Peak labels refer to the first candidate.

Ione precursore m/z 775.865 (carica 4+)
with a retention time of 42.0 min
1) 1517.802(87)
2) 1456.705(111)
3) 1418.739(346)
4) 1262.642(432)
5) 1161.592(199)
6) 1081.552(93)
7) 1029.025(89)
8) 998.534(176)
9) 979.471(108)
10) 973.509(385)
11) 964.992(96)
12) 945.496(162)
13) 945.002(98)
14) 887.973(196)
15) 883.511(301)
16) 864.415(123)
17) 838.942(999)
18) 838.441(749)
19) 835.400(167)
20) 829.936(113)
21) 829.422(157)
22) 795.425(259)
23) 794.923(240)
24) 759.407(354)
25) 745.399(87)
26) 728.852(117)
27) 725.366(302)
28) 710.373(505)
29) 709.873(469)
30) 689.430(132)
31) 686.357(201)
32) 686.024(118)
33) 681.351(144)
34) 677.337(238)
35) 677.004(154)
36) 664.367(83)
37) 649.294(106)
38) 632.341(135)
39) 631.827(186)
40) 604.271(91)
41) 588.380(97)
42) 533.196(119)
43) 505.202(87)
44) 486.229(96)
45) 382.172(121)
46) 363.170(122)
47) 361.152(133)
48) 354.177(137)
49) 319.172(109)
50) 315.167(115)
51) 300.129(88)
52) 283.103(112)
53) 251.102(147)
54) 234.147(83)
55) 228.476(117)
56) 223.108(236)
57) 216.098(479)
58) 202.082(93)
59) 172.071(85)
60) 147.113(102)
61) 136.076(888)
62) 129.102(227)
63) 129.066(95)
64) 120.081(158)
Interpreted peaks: 147.11 is y1 +K | 234.15 is y2 +S | 664.37 is y6 | 1456.71 is y13 | 728.85 is y13^2+ | 835.40 is y23^3+ | 864.42 is y24^3+ +S | 216.10 is b2 +TN | 363.17 is b3 +F | 129.10 is y1-18 | 120.08 is imm(F) | 136.08 is imm(Y)
Leading candidate: TNFFSPGEHSNPSNKPTVEDNHGPYISK
Confidence: probable, 90%
Close rivals: n/a
Mods: none; Molecular formula: C136H198N38O46; Matched intensity: 20%; Bond coverage: 8 of 27; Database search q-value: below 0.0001; Protein's organism: Homo sapiens; Measured neutral mass: 3099.431 Da; Order taken from the database: T1-N2, P6-K15, P16-H22, G23-I26

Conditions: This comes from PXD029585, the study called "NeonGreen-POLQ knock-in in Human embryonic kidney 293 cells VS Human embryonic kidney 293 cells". Sample source (organism): Homo sapiens. The proteins underwent trypsin digestion. The instrument in this experiment was Orbitrap Exploris 480; ions were fragmented by HCD.